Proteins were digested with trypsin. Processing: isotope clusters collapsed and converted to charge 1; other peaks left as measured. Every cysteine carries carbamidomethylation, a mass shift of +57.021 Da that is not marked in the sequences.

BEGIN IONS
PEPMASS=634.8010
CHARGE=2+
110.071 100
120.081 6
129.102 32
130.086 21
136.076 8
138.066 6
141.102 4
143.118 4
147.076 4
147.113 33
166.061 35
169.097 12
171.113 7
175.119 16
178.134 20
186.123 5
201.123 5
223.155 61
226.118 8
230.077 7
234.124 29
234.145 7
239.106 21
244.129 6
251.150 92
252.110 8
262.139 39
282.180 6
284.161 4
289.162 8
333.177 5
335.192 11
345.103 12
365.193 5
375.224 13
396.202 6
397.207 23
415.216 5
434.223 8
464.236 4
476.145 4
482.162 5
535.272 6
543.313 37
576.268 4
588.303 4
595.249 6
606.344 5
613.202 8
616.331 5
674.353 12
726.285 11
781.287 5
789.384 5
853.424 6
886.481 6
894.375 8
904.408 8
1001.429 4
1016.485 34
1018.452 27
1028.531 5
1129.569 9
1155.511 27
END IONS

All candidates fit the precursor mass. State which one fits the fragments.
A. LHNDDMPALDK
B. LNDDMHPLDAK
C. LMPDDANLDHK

A.

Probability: 0.99
Annotated peaks: 147.113: y1 | 262.139: y2 | 375.224: y3 | 543.313: y5 | 674.353: y6 | 789.384: y7 | 904.408: y8 | 1018.452: y9 | 1155.511: y10 | 251.150: b2 | 365.193: b3 | 595.249: b5 | 726.285: b6 | 894.375: b8 | 129.102: y1-18 | 130.086: y1-17 | 244.129: y2-18 | 1001.429: y9-17 | 223.155: a2 | 141.102: PA-28 internal | 169.097: PA internal | 230.077: ND internal | 252.110: HN internal | 282.180: PAL internal | 345.103: NDD internal | 397.207: PALD internal | 476.145: NDDM internal | 482.162: HNDD internal | 110.071: immonium H